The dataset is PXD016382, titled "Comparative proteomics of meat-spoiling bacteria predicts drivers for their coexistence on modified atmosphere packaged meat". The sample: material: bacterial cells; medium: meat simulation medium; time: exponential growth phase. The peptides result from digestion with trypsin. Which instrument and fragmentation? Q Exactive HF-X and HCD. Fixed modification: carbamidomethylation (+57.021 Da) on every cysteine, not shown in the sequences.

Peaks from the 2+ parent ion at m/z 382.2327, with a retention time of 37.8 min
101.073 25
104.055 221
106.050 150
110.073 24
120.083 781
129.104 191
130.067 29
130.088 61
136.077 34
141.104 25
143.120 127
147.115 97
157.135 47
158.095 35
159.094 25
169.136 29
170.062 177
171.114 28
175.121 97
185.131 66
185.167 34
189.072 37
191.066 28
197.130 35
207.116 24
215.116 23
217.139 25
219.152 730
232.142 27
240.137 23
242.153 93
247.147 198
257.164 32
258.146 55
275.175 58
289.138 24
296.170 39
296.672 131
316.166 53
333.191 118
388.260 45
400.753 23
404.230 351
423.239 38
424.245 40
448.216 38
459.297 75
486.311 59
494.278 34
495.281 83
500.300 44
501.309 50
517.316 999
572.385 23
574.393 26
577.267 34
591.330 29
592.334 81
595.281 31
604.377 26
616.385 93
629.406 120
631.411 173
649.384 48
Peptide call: FVIATGR
Probability: 99%
Mass error: +15.7 ppm
Bonds covered: 6 of 6
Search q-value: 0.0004
Organism: Carnobacterium maltaromaticum
Measured neutral mass: 762.451 Da
Order not fixed by the main ion series: none
Peak assignments:
Imm-F 120.083
internal IA-CO 157.135
y(1)-NH3 158.095
y(1) 175.121
internal IA 185.131
y(2)-NH3 215.116
a(2) 219.152
y(2) 232.142
b(2) 247.147
y(3)-NH3 316.166
y(3) 333.191
y(4) 404.230
y(5) 517.316
y(6) 616.385
Probable co-eluting peptide: MGIALQK, 2+, precursor 380.73. Ions: y(1) 147.115, b(2) 189.072, y(2) 275.175, y(3) 388.260, y(4) 459.297, y(5) 572.385, y(6) 629.406